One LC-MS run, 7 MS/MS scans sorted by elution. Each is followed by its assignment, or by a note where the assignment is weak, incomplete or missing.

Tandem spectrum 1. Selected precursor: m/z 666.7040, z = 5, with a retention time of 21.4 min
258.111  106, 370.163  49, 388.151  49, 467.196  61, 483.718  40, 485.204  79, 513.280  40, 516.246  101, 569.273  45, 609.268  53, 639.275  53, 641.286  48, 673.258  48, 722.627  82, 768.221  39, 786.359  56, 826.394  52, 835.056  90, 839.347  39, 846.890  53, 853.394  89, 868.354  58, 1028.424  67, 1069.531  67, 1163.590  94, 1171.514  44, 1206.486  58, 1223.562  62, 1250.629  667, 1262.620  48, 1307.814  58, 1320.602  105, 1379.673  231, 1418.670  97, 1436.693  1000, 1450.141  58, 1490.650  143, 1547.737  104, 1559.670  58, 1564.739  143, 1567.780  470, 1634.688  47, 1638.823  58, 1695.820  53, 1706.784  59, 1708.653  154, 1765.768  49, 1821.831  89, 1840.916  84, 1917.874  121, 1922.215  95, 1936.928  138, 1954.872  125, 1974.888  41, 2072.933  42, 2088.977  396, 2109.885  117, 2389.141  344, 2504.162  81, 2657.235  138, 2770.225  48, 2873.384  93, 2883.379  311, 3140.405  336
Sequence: GMP[Oxidation]GSP[Oxidation]GGPGNDGKP[Oxidation]GPP[Oxidation]GSQGESGRP[Oxidation]GPP[Oxidation]GPSGPR
Estimated probability: 30%
Measured neutral mass: 3328.484 Da
Fragment annotation:
258.111  106 [internal-P[Oxidation]GS], 370.163  49 [n/a], 388.151  49 [n/a], 467.196  61 [n/a], 483.718  40 [n/a], 485.204  79 [internal-P[Oxidation]GSP[Oxidation]GG], 513.280  40 [y5], 516.246  101 [n/a], 569.273  45 [internal-PGNDGK], 609.268  53 [n/a], 639.275  53 [n/a], 641.286  48 [n/a], 673.258  48 [b8], 722.627  82 [n/a], 768.221  39 [n/a], 786.359  56 [n/a], 826.394  52 [y17(2+)], 835.056  90 [y26(3+)], 839.347  39 [n/a], 846.890  53 [n/a], 853.394  89 [n/a], 868.354  58 [n/a], 1028.424  67 [n/a], 1069.531  67 [n/a], 1163.590  94 [y12], 1171.514  44 [n/a], 1206.486  58 [n/a], 1223.562  62 [n/a], 1250.629  667 [y13], 1262.620  48 [n/a], 1307.814  58 [n/a], 1320.602  105 [y28-NH3(2+)], 1379.673  231 [y14], 1418.670  97 [y15-H2O], 1436.693  1000 [y15], 1450.141  58 [n/a], 1490.650  143 [b17-H2O], 1547.737  104 [y16-NH3], 1559.670  58 [n/a], 1564.739  143 [y16], 1567.780  470 [n/a], 1634.688  47 [n/a], 1638.823  58 [n/a], 1695.820  53 [n/a], 1706.784  59 [n/a], 1708.653  154 [n/a], 1765.768  49 [b20], 1821.831  89 [y19], 1840.916  84 [n/a], 1917.874  121 [n/a], 1922.215  95 [n/a], 1936.928  138 [n/a], 1954.872  125 [n/a], 1974.888  41 [n/a], 2072.933  42 [n/a], 2088.977  396 [y22], 2109.885  117 [n/a], 2389.141  344 [y25], 2504.162  81 [n/a], 2657.235  138 [y28], 2770.225  48 [n/a], 2873.384  93 [n/a], 2883.379  311 [n/a], 3140.405  336 [n/a]

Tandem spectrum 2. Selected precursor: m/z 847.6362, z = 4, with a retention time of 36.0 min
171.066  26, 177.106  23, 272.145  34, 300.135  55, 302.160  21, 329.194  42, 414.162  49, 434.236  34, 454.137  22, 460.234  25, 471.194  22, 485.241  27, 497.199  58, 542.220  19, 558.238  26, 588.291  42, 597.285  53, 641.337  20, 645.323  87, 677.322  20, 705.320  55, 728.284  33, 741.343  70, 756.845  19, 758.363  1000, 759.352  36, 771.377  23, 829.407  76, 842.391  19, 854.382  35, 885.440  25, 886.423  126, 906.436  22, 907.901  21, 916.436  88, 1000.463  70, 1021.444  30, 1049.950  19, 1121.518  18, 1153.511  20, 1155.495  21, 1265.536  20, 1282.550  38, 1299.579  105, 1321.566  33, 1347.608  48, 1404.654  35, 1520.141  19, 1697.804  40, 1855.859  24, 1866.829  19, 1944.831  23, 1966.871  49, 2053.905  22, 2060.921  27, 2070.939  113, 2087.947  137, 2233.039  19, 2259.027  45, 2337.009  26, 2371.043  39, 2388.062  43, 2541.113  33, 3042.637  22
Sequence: unassigned
Measured neutral mass: 3386.516 Da

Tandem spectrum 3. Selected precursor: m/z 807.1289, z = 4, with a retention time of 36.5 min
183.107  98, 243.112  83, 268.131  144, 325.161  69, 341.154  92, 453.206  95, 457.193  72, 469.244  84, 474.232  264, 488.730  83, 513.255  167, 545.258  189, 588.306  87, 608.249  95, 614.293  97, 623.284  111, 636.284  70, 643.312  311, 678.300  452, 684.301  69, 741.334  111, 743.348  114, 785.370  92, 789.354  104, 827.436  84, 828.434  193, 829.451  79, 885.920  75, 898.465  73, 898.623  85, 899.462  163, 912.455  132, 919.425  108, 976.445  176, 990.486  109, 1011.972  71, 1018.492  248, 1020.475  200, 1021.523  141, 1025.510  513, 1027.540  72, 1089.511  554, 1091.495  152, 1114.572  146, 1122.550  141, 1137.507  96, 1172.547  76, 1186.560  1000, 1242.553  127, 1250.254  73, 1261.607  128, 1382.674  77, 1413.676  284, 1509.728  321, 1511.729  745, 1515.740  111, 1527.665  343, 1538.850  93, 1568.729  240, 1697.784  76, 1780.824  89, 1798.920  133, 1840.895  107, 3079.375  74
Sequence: GGAGPP[Oxidation]GPEGGKGPAGPPGP[Oxidation]P[Oxidation]GTSGPP[Oxidation]GLQGM[Oxidation]P[Oxidation]GER
Estimated probability: 20%
Lower-ranked matches: GGAGP[Oxidation]PGPEGGKGPAGPP[Oxidation]GPP[Oxidation]GTSGPP[Oxidation]GLQGM[Oxidation]P[Oxidation]GER (5%)
The fragments leave the site open.
Measured neutral mass: 3224.486 Da
Fragment annotation for the first candidate:
183.107  98 [n/a], 243.112  83 [b4], 268.131  144 [internal-GPP[Oxidation]], 325.161  69 [n/a], 341.154  92 [n/a], 453.206  95 [b6], 457.193  72 [n/a], 469.244  84 [internal-PEGGK], 474.232  264 [y4], 488.730  83 [y9(2+)], 513.255  167 [y10-CH4SO(2+)], 545.258  189 [y10(2+)], 588.306  87 [n/a], 608.249  95 [n/a], 614.293  97 [y6-CH4SO], 623.284  111 [n/a], 636.284  70 [n/a], 643.312  311 [n/a], 678.300  452 [y6], 684.301  69 [n/a], 741.334  111 [n/a], 743.348  114 [n/a], 785.370  92 [n/a], 789.354  104 [n/a], 827.436  84 [n/a], 828.434  193 [n/a], 829.451  79 [n/a], 885.920  75 [n/a], 898.465  73 [n/a], 898.623  85 [n/a], 899.462  163 [n/a], 912.455  132 [y9-CH4SO], 919.425  108 [y8], 976.445  176 [y9], 990.486  109 [n/a], 1011.972  71 [y21(2+)], 1018.492  248 [n/a], 1020.475  200 [b25(2+)], 1021.523  141 [n/a], 1025.510  513 [y10-CH4SO], 1027.540  72 [n/a], 1089.511  554 [y10], 1091.495  152 [n/a], 1114.572  146 [n/a], 1122.550  141 [y11-CH4SO], 1137.507  96 [n/a], 1172.547  76 [n/a], 1186.560  1000 [y11], 1242.553  127 [n/a], 1250.254  73 [n/a], 1261.607  128 [n/a], 1382.674  77 [n/a], 1413.676  284 [n/a], 1509.728  321 [n/a], 1511.729  745 [b19], 1515.740  111 [n/a], 1527.665  343 [n/a], 1538.850  93 [n/a], 1568.729  240 [n/a], 1697.784  76 [n/a], 1780.824  89 [n/a], 1798.920  133 [n/a], 1840.895  107 [n/a], 3079.375  74 [n/a]

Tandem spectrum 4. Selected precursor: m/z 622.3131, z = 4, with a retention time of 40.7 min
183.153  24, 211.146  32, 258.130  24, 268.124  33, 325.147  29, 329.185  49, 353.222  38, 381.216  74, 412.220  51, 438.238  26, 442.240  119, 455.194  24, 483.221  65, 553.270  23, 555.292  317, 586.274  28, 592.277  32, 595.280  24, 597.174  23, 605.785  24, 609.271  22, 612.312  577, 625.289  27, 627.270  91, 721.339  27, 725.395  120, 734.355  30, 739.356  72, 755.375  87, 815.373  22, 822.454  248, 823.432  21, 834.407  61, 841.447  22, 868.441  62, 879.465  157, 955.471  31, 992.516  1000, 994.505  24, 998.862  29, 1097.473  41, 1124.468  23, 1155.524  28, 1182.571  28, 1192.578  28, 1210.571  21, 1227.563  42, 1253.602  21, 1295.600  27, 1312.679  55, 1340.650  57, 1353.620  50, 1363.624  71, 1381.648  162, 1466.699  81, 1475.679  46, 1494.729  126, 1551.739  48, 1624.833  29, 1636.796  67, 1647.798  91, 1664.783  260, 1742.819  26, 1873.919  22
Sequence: GPP[Oxidation]GSAGSP[Oxidation]GKDGLNGLP[Oxidation]GPIGP[Oxidation]P[Oxidation]GPR
Estimated probability: 65%
Measured neutral mass: 2485.223 Da
Fragment annotation:
183.153  24 [n/a], 211.146  32 [internal-PI], 258.130  24 [n/a], 268.124  33 [b3], 325.147  29 [b4], 329.185  49 [n/a], 353.222  38 [n/a], 381.216  74 [internal-LP[Oxidation]GP], 412.220  51 [n/a], 438.238  26 [internal-P[Oxidation]GPIG], 442.240  119 [y4], 455.194  24 [n/a], 483.221  65 [b6], 553.270  23 [n/a], 555.292  317 [y5], 586.274  28 [n/a], 592.277  32 [n/a], 595.280  24 [y6-NH3], 597.174  23 [n/a], 605.785  24 [b14(2+)], 609.271  22 [b8-H2O], 612.312  577 [y6], 625.289  27 [n/a], 627.270  91 [b8], 721.339  27 [n/a], 725.395  120 [y7], 734.355  30 [n/a], 739.356  72 [b17-NH3(2+)], 755.375  87 [n/a], 815.373  22 [n/a], 822.454  248 [y8], 823.432  21 [n/a], 834.407  61 [n/a], 841.447  22 [n/a], 868.441  62 [n/a], 879.465  157 [y9], 955.471  31 [n/a], 992.516  1000 [y10], 994.505  24 [n/a], 998.862  29 [n/a], 1097.473  41 [b13], 1124.468  23 [n/a], 1155.524  28 [n/a], 1182.571  28 [a14], 1192.578  28 [b14-H2O], 1210.571  21 [b14], 1227.563  42 [n/a], 1253.602  21 [n/a], 1295.600  27 [n/a], 1312.679  55 [n/a], 1340.650  57 [n/a], 1353.620  50 [n/a], 1363.624  71 [b16-H2O], 1381.648  162 [b16], 1466.699  81 [n/a], 1475.679  46 [n/a], 1494.729  126 [b17], 1551.739  48 [n/a], 1624.833  29 [n/a], 1636.796  67 [a19], 1647.798  91 [n/a], 1664.783  260 [b19], 1742.819  26 [n/a], 1873.919  22 [n/a]

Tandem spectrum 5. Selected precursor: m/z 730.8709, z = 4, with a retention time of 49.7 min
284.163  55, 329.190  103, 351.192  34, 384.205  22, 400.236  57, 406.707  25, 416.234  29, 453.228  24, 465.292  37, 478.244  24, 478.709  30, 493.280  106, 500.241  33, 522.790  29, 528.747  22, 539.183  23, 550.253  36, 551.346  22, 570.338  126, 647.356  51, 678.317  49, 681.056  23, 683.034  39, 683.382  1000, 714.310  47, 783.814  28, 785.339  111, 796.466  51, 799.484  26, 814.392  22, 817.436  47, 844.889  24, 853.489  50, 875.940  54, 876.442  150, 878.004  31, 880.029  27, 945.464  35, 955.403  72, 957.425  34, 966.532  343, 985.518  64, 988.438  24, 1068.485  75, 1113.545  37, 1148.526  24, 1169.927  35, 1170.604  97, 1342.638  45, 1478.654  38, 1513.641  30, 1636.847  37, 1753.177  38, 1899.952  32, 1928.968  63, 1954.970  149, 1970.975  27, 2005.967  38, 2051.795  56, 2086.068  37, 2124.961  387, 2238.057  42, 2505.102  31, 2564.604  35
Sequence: GPAGPIGPP[Oxidation]GPAGQP[Oxidation]GDKGEGGAP[Oxidation]GLP[Oxidation]GIAGPR
Estimated probability: 35%
Measured neutral mass: 2919.454 Da
Fragment annotation:
284.163  55 [internal-P[Oxidation]GL], 329.190  103 [y3], 351.192  34 [n/a], 384.205  22 [n/a], 400.236  57 [y4], 406.707  25 [n/a], 416.234  29 [n/a], 453.228  24 [n/a], 465.292  37 [n/a], 478.244  24 [n/a], 478.709  30 [n/a], 493.280  106 [b6], 500.241  33 [n/a], 522.790  29 [n/a], 528.747  22 [n/a], 539.183  23 [n/a], 550.253  36 [n/a], 551.346  22 [n/a], 570.338  126 [y6], 647.356  51 [b8], 678.317  49 [n/a], 681.056  23 [n/a], 683.034  39 [n/a], 683.382  1000 [y7], 714.310  47 [n/a], 783.814  28 [n/a], 785.339  111 [n/a], 796.466  51 [y8], 799.484  26 [n/a], 814.392  22 [n/a], 817.436  47 [b10], 844.889  24 [n/a], 853.489  50 [y9], 875.940  54 [y19(2+)], 876.442  150 [n/a], 878.004  31 [n/a], 880.029  27 [n/a], 945.464  35 [n/a], 955.403  72 [n/a], 957.425  34 [n/a], 966.532  343 [y10], 985.518  64 [b12], 988.438  24 [n/a], 1068.485  75 [n/a], 1113.545  37 [n/a], 1148.526  24 [n/a], 1169.927  35 [n/a], 1170.604  97 [b14], 1342.638  45 [n/a], 1478.654  38 [n/a], 1513.641  30 [n/a], 1636.847  37 [n/a], 1753.177  38 [n/a], 1899.952  32 [n/a], 1928.968  63 [n/a], 1954.970  149 [n/a], 1970.975  27 [n/a], 2005.967  38 [n/a], 2051.795  56 [n/a], 2086.068  37 [y23-H2O], 2124.961  387 [b25], 2238.057  42 [b26], 2505.102  31 [n/a], 2564.604  35 [n/a]

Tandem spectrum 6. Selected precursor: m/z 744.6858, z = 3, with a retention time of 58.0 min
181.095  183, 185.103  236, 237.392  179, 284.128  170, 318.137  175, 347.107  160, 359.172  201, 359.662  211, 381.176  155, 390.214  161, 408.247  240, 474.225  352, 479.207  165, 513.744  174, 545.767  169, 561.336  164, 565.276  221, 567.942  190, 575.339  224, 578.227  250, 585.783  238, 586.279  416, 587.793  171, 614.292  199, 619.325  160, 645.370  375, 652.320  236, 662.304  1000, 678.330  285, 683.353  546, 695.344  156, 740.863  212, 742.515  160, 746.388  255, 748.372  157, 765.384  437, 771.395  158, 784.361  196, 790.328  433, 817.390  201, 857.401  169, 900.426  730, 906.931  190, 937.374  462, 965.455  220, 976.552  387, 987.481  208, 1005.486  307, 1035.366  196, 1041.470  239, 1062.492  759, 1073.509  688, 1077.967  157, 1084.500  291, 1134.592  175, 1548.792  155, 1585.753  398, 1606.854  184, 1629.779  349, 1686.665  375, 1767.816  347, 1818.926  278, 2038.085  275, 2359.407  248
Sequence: GPAGPP[Oxidation]GPP[Oxidation]GTSGPP[Oxidation]GLQGMP[Oxidation]GER
Estimated probability: 30%
Measured neutral mass: 2231.036 Da
Fragment annotation:
181.095  183 [y3(2+)], 185.103  236 [n/a], 237.392  179 [n/a], 284.128  170 [n/a], 318.137  175 [n/a], 347.107  160 [n/a], 359.172  201 [n/a], 359.662  211 [n/a], 381.176  155 [internal-P[Oxidation]GPP[Oxidation]], 390.214  161 [n/a], 408.247  240 [n/a], 474.225  352 [y4], 479.207  165 [n/a], 513.744  174 [n/a], 545.767  169 [n/a], 561.336  164 [n/a], 565.276  221 [n/a], 567.942  190 [n/a], 575.339  224 [n/a], 578.227  250 [n/a], 585.783  238 [y11(2+)], 586.279  416 [n/a], 587.793  171 [n/a], 614.292  199 [y12(2+)], 619.325  160 [n/a], 645.370  375 [n/a], 652.320  236 [n/a], 662.304  1000 [y6], 678.330  285 [n/a], 683.353  546 [n/a], 695.344  156 [n/a], 740.863  212 [n/a], 742.515  160 [n/a], 746.388  255 [n/a], 748.372  157 [n/a], 765.384  437 [n/a], 771.395  158 [n/a], 784.361  196 [y16-H2O(2+)], 790.328  433 [n/a], 817.390  201 [b10], 857.401  169 [n/a], 900.426  730 [b11-H2O], 906.931  190 [n/a], 937.374  462 [n/a], 965.455  220 [n/a], 976.552  387 [n/a], 987.481  208 [n/a], 1005.486  307 [n/a], 1035.366  196 [n/a], 1041.470  239 [n/a], 1062.492  759 [b13], 1073.509  688 [y10], 1077.967  157 [n/a], 1084.500  291 [n/a], 1134.592  175 [n/a], 1548.792  155 [n/a], 1585.753  398 [y16], 1606.854  184 [n/a], 1629.779  349 [n/a], 1686.665  375 [n/a], 1767.816  347 [n/a], 1818.926  278 [n/a], 2038.085  275 [n/a], 2359.407  248 [n/a]

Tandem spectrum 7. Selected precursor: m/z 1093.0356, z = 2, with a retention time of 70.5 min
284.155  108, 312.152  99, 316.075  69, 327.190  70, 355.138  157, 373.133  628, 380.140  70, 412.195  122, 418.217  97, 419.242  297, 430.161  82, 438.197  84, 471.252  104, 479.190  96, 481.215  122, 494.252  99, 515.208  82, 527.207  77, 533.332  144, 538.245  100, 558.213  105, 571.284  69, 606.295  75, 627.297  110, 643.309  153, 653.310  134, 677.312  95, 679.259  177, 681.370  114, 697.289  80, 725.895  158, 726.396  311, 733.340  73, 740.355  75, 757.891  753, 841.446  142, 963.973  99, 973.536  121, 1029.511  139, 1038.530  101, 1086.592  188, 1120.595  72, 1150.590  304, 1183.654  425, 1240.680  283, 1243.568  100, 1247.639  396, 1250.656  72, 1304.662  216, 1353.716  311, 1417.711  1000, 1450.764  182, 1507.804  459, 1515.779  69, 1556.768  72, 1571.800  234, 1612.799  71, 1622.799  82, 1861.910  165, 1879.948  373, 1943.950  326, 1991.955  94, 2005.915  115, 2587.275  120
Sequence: AGLP[Oxidation]GSDGPP[Oxidation]GPP[Oxidation]GTSLM[Oxidation]LPFR
Estimated probability: 35%
Measured neutral mass: 2184.057 Da
Fragment annotation:
284.155  108 [n/a], 312.152  99 [n/a], 316.075  69 [n/a], 327.190  70 [n/a], 355.138  157 [n/a], 373.133  628 [internal-P[Oxidation]GSD], 380.140  70 [n/a], 412.195  122 [n/a], 418.217  97 [n/a], 419.242  297 [y3], 430.161  82 [n/a], 438.197  84 [internal-P[Oxidation]GPP[Oxidation]G], 471.252  104 [n/a], 479.190  96 [n/a], 481.215  122 [n/a], 494.252  99 [n/a], 515.208  82 [n/a], 527.207  77 [internal-P[Oxidation]GSDGP], 533.332  144 [n/a], 538.245  100 [n/a], 558.213  105 [n/a], 571.284  69 [n/a], 606.295  75 [n/a], 627.297  110 [n/a], 643.309  153 [n/a], 653.310  134 [n/a], 677.312  95 [n/a], 679.259  177 [n/a], 681.370  114 [n/a], 697.289  80 [n/a], 725.895  158 [n/a], 726.396  311 [n/a], 733.340  73 [n/a], 740.355  75 [n/a], 757.891  753 [y14(2+)], 841.446  142 [n/a], 963.973  99 [n/a], 973.536  121 [n/a], 1029.511  139 [n/a], 1038.530  101 [n/a], 1086.592  188 [y10-CH4SO], 1120.595  72 [n/a], 1150.590  304 [y10], 1183.654  425 [y11-CH4SO], 1240.680  283 [n/a], 1243.568  100 [n/a], 1247.639  396 [y11], 1250.656  72 [n/a], 1304.662  216 [y12], 1353.716  311 [y13-CH4SO], 1417.711  1000 [y13], 1450.764  182 [y14-CH4SO], 1507.804  459 [n/a], 1515.779  69 [n/a], 1556.768  72 [n/a], 1571.800  234 [y15], 1612.799  71 [n/a], 1622.799  82 [n/a], 1861.910  165 [n/a], 1879.948  373 [n/a], 1943.950  326 [y19], 1991.955  94 [n/a], 2005.915  115 [n/a], 2587.275  120 [n/a]

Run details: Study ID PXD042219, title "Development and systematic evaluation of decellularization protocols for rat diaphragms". Species of origin: Rattus norvegicus. The study compares decellularization protocols for rat diaphragms using 1% or 0.1% sodium dodecyl sulfate or 4% sodium deoxycholate, applied by orbital shaking or retrograde perfusion through the vena cava. Decellularized matrices were assessed by DNA quantification, biomechanics, histology, electron microscopy and proteomics. About 5 mg decellularized diaphragm tissue was homogenized and lyophilized, then digested by filter-aided sample preparation (FASP). Nano-LC (UltiMate 3000) coupled to an ESI-QTOF Impact II mass spectrometer. Enzymatic digestion was performed using trypsin. MS used: impact II.